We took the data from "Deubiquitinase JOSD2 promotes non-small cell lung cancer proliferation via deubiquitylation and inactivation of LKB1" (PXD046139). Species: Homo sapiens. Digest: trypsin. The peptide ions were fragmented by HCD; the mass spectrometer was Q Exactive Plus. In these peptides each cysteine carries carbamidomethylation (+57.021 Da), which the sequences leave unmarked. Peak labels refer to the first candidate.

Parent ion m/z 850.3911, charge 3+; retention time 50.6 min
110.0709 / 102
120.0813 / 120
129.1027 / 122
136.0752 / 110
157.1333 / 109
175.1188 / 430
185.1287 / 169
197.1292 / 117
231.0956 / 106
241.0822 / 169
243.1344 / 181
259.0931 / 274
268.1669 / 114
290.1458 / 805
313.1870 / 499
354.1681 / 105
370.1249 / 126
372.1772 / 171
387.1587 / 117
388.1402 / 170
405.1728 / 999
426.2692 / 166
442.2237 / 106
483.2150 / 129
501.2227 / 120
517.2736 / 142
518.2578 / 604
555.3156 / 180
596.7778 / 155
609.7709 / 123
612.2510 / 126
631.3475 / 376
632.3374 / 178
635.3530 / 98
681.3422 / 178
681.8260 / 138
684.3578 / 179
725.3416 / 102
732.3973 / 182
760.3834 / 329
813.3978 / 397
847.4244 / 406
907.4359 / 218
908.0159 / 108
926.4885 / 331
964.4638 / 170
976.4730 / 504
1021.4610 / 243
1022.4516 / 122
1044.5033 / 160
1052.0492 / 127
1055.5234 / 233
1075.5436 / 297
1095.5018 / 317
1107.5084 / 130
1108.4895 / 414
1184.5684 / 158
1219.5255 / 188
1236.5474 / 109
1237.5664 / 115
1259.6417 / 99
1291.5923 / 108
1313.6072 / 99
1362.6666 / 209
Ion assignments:
a2 157.13
y1 175.12
b2 185.13
int EE-CO 231.10
int EE-H2O 241.08
int LE 243.13
int EE 259.09
y2 290.15
b3 313.19
y6-NH3²⁺ 372.18
y3-H2O 387.16
y3 405.17
b4 426.27
int LEEE 501.22
y4 518.26
b5 555.32
y10-H2O²⁺ 609.77
y5 631.35
b6 684.36
y6 760.38
b7 813.40
b8 926.49
y8 1021.46
b9 1055.52
y9 1108.49
b10 1184.57
y10-NH3 1219.53
y10 1236.55
b11 1313.61
Top hit: IAQLEEELEEEQSNM(+15.99)ELLN(+0.98)DR (99%)
Chemical formula: C104H169N27O45S
Intensity explained: 59%
Backbone bonds with an ion: 18 of 20
Source protein: Myosin-10 (MYH10, P35580)
Position in protein: 1738-1758
Species: Homo sapiens